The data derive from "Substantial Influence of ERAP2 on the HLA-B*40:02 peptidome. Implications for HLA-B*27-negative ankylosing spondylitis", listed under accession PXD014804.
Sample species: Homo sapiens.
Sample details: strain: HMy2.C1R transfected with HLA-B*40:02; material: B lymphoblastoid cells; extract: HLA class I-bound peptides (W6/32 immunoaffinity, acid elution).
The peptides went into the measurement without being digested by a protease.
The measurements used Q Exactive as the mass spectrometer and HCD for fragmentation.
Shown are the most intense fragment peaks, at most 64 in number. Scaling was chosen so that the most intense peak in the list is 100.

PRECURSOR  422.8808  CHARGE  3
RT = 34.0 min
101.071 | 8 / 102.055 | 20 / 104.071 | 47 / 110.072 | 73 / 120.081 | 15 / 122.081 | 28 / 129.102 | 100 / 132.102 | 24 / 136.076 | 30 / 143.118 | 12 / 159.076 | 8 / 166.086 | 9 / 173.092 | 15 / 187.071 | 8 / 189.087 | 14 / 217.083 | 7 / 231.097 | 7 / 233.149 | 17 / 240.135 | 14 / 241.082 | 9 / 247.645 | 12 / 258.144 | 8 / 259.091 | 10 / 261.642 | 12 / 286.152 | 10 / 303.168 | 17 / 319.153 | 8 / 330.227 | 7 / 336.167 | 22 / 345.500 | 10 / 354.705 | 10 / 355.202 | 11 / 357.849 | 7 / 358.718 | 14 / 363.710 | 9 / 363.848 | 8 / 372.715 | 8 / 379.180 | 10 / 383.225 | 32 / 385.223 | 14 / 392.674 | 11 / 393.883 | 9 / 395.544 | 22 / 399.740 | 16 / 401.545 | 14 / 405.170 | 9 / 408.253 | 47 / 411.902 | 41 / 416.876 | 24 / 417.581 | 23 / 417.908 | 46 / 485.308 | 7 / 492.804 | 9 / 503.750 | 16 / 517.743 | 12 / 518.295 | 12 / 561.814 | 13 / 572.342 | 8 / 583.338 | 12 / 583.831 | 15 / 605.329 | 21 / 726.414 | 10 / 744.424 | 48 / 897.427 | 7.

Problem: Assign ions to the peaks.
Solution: y1 = 132.102, y2 = 233.149, b2 = 286.152, b3 = 385.223, b4^2 = 261.642, b5^2 = 319.153, b6^2 = 392.674, b7 = 897.427, b8^2 = 517.743, prec-64^3 = 401.545, prec-18^3 = 416.876, immonium E = 102.055, immonium H = 110.072

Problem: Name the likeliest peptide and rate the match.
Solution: REVHDM[Oxidation]LHTL [very high]

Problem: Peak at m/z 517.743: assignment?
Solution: The ion b8^2 gives the peak at m/z 517.743; it corresponds to the first 8 residues (REVHDMLH), charge 2+.

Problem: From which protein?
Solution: Ubiquinone biosynthesis protein COQ4 homolog, mitochondrial (COQ4, Q9Y3A0), residues 160 to 169.

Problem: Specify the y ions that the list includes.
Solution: y1 and y2.